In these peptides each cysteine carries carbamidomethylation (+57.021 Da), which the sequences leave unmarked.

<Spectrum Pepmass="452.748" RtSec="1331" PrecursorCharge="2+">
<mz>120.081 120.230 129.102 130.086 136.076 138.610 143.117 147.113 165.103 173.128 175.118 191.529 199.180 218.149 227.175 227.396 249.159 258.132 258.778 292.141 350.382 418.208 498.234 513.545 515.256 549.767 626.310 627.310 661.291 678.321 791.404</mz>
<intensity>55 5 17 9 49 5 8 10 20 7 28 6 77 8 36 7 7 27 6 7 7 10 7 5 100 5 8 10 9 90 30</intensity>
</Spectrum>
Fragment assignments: y1 +R at 175.118, y3 +QD at 418.208, y4 +P at 515.256, y4²⁺ at 258.132, y5 +Y at 678.321, y6 +L at 791.404, b2 +IL at 227.175, y4-NH3 at 498.234, y5-NH3 at 661.291, a2 at 199.180, Imm-Y at 136.076
Candidate: ILYPQDR (prob. 98%)
Modified residues: none
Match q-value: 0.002
Species: Escherichia coli
Measured neutral mass: 903.481 Da
Residues whose order the peaks leave open: Q5-D6

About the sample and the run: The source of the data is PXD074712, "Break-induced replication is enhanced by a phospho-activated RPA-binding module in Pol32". Species in the dataset: Escherichia coli and Saccharomyces cerevisiae. Recorded for this sample: material: recombinant Trx-Pol32 RBM (aa 248-264) fusion protein expressed in E. coli; treatment: in vitro kinase reaction with TAP-tagged Cdc7. Proteolysis was carried out with trypsin. Instrument: Orbitrap Exploris 480; fragmentation: HCD.